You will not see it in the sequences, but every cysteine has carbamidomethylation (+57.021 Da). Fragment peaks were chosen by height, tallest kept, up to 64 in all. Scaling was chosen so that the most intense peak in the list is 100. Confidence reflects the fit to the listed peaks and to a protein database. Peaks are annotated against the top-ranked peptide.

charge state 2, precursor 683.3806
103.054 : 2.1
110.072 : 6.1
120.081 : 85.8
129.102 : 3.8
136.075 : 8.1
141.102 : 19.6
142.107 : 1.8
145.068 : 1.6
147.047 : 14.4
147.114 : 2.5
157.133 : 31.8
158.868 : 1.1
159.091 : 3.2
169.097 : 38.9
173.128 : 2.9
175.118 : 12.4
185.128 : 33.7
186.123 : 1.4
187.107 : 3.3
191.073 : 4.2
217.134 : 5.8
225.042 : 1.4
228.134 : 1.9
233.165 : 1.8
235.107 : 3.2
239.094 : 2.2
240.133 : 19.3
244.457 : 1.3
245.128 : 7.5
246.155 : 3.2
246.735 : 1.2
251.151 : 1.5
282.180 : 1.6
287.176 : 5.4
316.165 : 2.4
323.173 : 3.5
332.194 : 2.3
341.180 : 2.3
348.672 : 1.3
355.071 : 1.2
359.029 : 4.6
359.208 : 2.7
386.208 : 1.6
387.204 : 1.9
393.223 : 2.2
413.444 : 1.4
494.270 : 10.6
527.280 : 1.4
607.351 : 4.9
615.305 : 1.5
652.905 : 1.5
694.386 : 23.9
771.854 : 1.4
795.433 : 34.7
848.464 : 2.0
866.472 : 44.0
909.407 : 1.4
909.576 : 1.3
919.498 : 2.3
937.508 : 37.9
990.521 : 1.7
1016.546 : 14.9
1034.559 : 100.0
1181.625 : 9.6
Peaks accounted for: no assignments
Best match: not identified

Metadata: Source organism: Saccharomycopsis capsularis. Recorded for this sample: strain: CBS7262; material: cells; treatment: sporulation conditions; medium: YM agar; time: 24 days at 25°C. Digestion enzyme: trypsin. The instrument was Q Exactive. The peak lists were processed by MaxQuant, which moves fragments of known charge to their 1+ m/z.